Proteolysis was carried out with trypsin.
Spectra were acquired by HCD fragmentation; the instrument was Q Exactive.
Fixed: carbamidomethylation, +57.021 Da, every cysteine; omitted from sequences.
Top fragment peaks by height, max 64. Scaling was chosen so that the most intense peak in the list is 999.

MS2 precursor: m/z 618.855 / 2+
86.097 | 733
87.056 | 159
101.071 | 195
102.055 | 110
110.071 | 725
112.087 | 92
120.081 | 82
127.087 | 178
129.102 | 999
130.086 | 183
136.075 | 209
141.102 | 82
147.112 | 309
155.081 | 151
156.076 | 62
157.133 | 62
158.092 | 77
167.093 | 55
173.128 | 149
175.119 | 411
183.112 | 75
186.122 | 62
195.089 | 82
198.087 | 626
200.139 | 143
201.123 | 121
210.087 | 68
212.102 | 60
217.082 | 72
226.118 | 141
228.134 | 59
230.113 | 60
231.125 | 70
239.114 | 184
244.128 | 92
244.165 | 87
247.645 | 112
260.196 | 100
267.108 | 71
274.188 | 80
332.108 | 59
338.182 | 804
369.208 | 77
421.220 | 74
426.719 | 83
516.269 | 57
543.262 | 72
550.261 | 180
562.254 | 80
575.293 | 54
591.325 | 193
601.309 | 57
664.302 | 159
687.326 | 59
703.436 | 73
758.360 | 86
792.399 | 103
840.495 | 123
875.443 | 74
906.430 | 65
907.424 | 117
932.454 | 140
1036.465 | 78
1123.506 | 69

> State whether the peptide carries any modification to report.
Modifications to report: none.

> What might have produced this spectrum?
GPNKHTLTQIK (prob. 0.99)

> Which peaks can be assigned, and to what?
86.10: imm(L/I)
87.06: imm(N)
101.07: imm(Q)
110.07: imm(H)
127.09: a2
129.10: y1-H2O
130.09: y1-NH3
147.11: y1
155.08: b2
260.20: y2
516.27: b5-H2O
703.44: y6
840.50: y7

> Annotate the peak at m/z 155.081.
m/z 155.081, ion b2, the first 2 residues (GP), charge 1+.

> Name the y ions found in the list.
y1, y2, y6 and y7.

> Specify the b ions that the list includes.
b2.